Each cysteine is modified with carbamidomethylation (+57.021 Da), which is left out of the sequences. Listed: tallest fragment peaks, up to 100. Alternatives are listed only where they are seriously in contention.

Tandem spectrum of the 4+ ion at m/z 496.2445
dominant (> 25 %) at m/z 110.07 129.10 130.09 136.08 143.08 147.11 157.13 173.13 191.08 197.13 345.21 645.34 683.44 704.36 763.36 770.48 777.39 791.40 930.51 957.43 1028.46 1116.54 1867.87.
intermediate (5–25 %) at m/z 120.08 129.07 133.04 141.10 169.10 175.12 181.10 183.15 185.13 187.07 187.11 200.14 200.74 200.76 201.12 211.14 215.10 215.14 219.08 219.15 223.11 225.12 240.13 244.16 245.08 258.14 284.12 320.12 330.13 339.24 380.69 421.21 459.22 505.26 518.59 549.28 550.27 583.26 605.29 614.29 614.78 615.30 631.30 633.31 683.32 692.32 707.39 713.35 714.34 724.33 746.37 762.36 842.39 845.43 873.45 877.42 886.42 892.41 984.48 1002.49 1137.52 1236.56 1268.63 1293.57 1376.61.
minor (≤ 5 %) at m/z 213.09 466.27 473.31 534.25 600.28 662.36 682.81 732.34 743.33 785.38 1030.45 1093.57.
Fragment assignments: 147.11 -> y1 +K, 505.26 -> y4 +TQE, 633.31 -> y5 +Q, 704.36 -> y6 +A, 421.21 -> y7++ +H, 777.39 -> y13++, 518.59 -> y13+++, 185.13 -> b2 +LA, 129.10 -> y1-H2O, 130.09 -> y1-NH3, 258.14 -> y2-H2O, 615.30 -> y5-H2O, 534.25 -> y9-NH3++, 631.30 -> b11-NH3++, 157.13 -> a2, 110.07 -> immonium H
Best hit: LADELRAEQDHAQTQEK (confidence 90%)
Intensity explained: 21% | Taxon: Apis mellifera

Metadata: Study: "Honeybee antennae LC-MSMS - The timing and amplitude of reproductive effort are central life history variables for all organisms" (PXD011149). Species of origin: Apis mellifera. Cleavage enzyme: trypsin. For these measurements the instrument was Q Exactive.